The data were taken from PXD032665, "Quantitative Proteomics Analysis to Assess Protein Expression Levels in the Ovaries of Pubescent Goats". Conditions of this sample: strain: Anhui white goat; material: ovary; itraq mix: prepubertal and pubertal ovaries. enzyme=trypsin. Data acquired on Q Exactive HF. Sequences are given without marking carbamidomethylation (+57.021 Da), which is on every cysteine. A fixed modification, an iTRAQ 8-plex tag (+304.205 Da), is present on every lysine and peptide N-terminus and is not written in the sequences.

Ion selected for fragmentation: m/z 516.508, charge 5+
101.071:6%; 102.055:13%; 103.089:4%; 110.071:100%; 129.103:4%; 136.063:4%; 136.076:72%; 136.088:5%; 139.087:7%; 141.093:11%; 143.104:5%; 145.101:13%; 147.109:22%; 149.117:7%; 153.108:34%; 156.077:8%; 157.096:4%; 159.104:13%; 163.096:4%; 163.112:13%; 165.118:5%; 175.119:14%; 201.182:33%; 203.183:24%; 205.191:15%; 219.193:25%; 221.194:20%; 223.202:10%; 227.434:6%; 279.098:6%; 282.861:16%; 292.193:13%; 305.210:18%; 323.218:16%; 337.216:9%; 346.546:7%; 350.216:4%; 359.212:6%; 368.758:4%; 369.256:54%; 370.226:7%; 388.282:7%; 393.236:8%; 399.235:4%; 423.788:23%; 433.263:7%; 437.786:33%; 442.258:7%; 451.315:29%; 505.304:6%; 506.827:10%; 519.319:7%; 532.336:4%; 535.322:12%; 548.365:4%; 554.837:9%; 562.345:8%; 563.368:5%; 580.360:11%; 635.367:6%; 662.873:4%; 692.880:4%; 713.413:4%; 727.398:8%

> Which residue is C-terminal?
It is lysine (K).

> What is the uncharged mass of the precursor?
Using (m/z − 1.00728) × 5, the mass is 2577.504 Da.

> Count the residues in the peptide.
Residues: 11.

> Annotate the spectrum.
y1 = 451.315; y2 = 580.360; y3^2 = 506.827; y4^2 = 563.368; b1^2 = 369.256; b2^2 = 437.786; b2^3 = 292.193; b3^2 = 519.319; b3^3 = 346.546; b4^2 = 554.837; b4^3 = 370.226; b5^3 = 399.235; b6^2 = 662.873; b6^3 = 442.258; b7^2 = 727.398; y2-H2O = 562.345; Imm-E = 102.055; Imm-H = 110.071; Imm-Y = 136.076; tag ion = 305.210

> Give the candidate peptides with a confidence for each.
1) KHYASEEIKEK: 0.99

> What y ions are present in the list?
y1, y2, y3 and y4.